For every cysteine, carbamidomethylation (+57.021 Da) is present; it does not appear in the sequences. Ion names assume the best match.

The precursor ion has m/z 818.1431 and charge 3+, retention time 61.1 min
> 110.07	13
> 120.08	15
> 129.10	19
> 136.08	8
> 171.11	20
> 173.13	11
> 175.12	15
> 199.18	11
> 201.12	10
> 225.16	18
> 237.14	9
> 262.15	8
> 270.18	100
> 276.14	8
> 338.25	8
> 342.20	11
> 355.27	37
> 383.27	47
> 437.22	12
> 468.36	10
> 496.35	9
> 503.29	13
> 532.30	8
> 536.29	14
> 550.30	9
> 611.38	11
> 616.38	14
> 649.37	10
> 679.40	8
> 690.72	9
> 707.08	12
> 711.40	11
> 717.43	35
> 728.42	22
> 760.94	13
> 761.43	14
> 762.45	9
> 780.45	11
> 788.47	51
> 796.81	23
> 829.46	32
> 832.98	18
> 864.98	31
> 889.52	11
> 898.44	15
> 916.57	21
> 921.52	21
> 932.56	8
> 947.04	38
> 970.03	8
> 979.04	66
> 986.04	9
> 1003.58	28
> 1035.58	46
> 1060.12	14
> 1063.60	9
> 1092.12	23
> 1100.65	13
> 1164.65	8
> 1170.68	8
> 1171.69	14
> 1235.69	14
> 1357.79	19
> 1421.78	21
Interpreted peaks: y1 +R = 175.12 | y2 +S = 262.15 | y4 +QL = 503.29 | y5 +L = 616.38 | y6 +T = 717.43 | y7 +A = 788.47 | y8 +K = 916.57 | y9 +M[Oxidation] = 1063.60 | y9(2+) = 532.30 | y10 +T = 1164.65 | y11 +A = 1235.69 | y13 +SV = 1421.78 | y13(2+) = 711.40 | y14(2+) +V = 760.94 | y15(2+) +H = 829.46 | y16(2+) +A = 864.98 | y17(2+) +L = 921.52 | y18(2+) +D = 979.04 | y19(2+) +I = 1035.58 | y20(2+) +L = 1092.12 | y20(3+) = 728.42 | y22(3+) +GV = 780.45 | b2 +LG = 171.11 | b3 +V = 270.18 | b4 +L = 383.27 | b5 +I = 496.35 | b6 +D = 611.38 | b9 +LAH = 932.56 | b16(2+) = 832.98 | y11-64 = 1171.69 | y13-64 = 1357.79 | y13-64(2+) = 679.40 | y17-64(2+) = 889.52 | y18-64(2+) = 947.04 | y18-18(2+) = 970.03 | y19-64(2+) = 1003.58 | y20-64(2+) = 1060.12 | b11-18 = 1100.65 | a4 = 355.27 | a5 = 468.36 | parent-64(3+) = 796.81 | int(LS-28) = 173.13 | int(LS) = 201.12 | int(HV) = 237.14 | int(LID) = 342.20 | int(DLAH) = 437.22 | imm H = 110.07 | y14(2+) M+1 = 761.43
Peptide: LGVLIDLAHVSVATM[Oxidation]KATLQLSR (99%)
Chemical formula: C108H190N30O32S
Calculated monoisotopic mass: 2451.3883 Da
Precursor mass error: +7.8 ppm
Bond coverage: 20 of 22
Source protein: Dipeptidase 1 (DPEP1, P16444)
Taxon: Homo sapiens
Measured neutral mass: 2451.407 Da
Order not fixed by the main ion series: S11-V12, Q20-L21

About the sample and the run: The biological material was derived from Homo sapiens. Digestion was done with trypsin. Frag. method: HCD.